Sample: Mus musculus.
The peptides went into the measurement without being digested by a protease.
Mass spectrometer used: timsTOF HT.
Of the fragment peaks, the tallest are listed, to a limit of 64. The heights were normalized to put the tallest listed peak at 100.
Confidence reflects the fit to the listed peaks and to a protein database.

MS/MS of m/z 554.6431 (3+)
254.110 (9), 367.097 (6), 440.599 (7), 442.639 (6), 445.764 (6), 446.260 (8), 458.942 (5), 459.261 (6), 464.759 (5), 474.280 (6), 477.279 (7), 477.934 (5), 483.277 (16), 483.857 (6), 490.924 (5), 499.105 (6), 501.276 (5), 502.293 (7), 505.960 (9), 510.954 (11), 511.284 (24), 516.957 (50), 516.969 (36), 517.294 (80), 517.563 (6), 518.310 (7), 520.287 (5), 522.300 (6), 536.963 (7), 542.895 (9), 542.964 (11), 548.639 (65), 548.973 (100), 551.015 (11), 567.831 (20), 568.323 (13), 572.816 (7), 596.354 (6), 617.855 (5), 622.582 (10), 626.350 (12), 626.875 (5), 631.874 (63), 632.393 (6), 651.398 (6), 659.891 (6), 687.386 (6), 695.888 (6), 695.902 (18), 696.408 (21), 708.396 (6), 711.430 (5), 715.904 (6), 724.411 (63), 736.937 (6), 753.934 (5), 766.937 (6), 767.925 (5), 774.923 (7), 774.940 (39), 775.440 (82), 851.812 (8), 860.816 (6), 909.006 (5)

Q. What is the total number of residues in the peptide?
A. Residue count: 14.

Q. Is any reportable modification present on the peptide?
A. Modified: yes (acetylation on the N-terminus).

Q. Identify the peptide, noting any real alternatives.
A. [Acetyl]-ATGQKLMRAIRVFE (99%)

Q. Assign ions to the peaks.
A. y7(2+) (445.764) | y8(2+) (511.284) | y9(2+) (567.831) | y10(2+) (631.874) | y11(2+) (695.902) | y12(2+) (724.411) | y12(3+) (483.277) | y13(2+) (774.940) | y13(3+) (516.957) | b8(2+) (464.759) | y11-NH3(2+) (687.386) | y12-NH3(2+) (715.904) | b3-H2O (254.110) | b11-NH3(2+) (626.350) | parent-H2O(3+) (548.639) | parent-NH3(3+) (548.973) | y13(3+) 13C (517.294) | y11(2+) 13C (696.408)